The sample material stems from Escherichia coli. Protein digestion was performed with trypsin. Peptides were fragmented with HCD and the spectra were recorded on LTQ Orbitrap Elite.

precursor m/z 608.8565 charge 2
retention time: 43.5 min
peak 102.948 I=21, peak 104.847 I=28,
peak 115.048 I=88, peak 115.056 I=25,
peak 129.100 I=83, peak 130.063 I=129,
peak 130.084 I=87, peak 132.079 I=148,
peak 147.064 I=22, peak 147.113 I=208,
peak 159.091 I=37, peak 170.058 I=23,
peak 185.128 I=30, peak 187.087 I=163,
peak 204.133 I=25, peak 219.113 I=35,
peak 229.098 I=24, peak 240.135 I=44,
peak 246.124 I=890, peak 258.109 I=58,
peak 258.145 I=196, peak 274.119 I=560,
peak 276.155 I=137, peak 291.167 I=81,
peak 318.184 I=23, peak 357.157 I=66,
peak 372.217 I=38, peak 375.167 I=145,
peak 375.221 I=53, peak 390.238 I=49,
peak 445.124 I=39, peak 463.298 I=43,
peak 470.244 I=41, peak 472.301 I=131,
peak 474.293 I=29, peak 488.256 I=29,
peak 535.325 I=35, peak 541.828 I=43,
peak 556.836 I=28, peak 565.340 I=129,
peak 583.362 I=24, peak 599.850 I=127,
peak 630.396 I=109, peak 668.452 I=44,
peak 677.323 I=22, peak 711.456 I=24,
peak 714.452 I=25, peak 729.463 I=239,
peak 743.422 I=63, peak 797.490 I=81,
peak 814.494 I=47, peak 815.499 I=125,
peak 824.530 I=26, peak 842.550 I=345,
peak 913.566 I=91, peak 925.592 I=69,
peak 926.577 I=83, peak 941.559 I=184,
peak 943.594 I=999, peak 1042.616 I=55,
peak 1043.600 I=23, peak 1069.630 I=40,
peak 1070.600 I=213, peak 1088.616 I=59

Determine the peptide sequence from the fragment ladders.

The 2+ precursor ion, m/z 608.8565, has neutral mass 1215.698 Da.

Here is the y series, read from the C-terminus and starting from water plus a proton (19.018):
y1 147.113: +128.095 = K
y2 276.155: +129.042 = E
y3 375.221: +99.066 = V
y4 474.293: +99.072 = V
y5 630.396: +156.103 = R
y6 729.463: +99.067 = V
y7 842.550: +113.087 = L/I
y8 943.594: +101.044 = T
Last y ion to MH+: 273.11 = a gap that may be C(+57.02) + L/I, or S + W (this step gives no order)

The b ladder begins at 1.007 (a proton) and is read from the N-terminus:
b2 274.119: +273.112 = a gap that may be C(+57.02) + L/I, or S + W (this step gives no order)
b3 375.167: +101.048 = T
b4 488.256: +113.089 = L/I
b6 743.422: +255.166 = a gap that may be R + V (this step gives no order)
b8 941.559: +198.137 = perhaps V + V
b9 1070.600: +129.041 = E
From the final b ion to the whole peptide (MH+ minus water): 128.10 = K

So far the sequence reads (273.112 Da)TLVRVVEK, with masses in place of the unread parts. Each L may be isoleucine.

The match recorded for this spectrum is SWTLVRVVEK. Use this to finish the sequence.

SW weighs 273.111, for the gap of 273.112.
The peptide's calculated mass is 1215.698 Da.

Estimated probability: 0.99
Marked peaks: 147.11 [y1], 276.16 [y2], 375.22 [y3], 474.29 [y4], 630.40 [y5], 729.46 [y6], 842.55 [y7], 943.59 [y8], 472.30 [y8++], 565.34 [y9++], 274.12 [b2], 375.17 [b3], 488.26 [b4], 743.42 [b6], 372.22 [b6++], 941.56 [b8], 1070.60 [b9], 129.10 [y1-H2O], 130.08 [y1-NH3], 258.15 [y2-H2O], 711.46 [y6-H2O], 824.53 [y7-H2O], 925.59 [y8-H2O], 926.58 [y8-NH3], 463.30 [y8-H2O++], 357.16 [b3-H2O], 470.24 [b4-H2O], 246.12 [a2], 913.57 [a8], 1042.62 [a9], 599.85 [prec-H2O++], 159.09 [W immonium]